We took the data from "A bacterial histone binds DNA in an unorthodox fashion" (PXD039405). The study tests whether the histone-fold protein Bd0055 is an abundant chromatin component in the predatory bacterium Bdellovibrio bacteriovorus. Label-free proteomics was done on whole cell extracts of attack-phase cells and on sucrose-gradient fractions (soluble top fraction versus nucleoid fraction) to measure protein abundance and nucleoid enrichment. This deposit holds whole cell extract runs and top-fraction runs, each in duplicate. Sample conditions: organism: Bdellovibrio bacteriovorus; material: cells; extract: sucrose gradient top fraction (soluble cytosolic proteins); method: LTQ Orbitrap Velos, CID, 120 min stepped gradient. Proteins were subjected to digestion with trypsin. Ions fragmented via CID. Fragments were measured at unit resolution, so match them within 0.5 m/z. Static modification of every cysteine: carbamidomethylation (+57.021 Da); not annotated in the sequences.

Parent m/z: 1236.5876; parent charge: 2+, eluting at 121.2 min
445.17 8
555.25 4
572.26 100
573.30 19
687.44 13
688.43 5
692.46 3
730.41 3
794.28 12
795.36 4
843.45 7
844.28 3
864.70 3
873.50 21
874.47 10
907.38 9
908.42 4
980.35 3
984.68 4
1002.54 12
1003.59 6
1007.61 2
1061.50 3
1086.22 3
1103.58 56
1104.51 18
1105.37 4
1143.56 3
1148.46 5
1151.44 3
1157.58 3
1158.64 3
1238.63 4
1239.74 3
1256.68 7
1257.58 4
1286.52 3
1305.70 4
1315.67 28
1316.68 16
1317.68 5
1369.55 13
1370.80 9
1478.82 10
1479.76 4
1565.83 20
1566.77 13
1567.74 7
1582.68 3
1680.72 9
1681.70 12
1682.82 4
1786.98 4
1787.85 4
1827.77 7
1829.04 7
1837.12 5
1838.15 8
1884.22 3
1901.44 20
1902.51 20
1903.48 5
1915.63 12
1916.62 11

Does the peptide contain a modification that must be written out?
Yes, it carries oxidation on M3.

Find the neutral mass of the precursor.
M = (m/z − 1.00728) × 2 = 2471.161 Da.

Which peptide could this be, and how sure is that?
IPM[Oxidation]EASFDSYVITESVDPAQTR (prob. 99%)

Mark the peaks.
  555.25 y5-NH3
  572.26 y5
  573.30 y5 M+1
  687.44 y6
  688.43 y6 M+1
  873.50 y8
  874.47 y8 M+1
  907.38 b8
  908.42 b8 M+1
  1002.54 y9
  1003.59 y9 M+1
  1103.58 y10
  1104.51 y10 M+1
  1157.58 b10
  1158.64 b10 M+1
  1238.63 b11-H2O
  1239.74 b11-H2O M+1
  1256.68 b11
  1257.58 b11 M+1
  1315.67 y12
  1316.68 y12 M+1
  1369.55 b12
  1478.82 y13
  1479.76 y13 M+1
  1565.83 y14
  1566.77 y14 M+1
  1680.72 y15
  1827.77 y16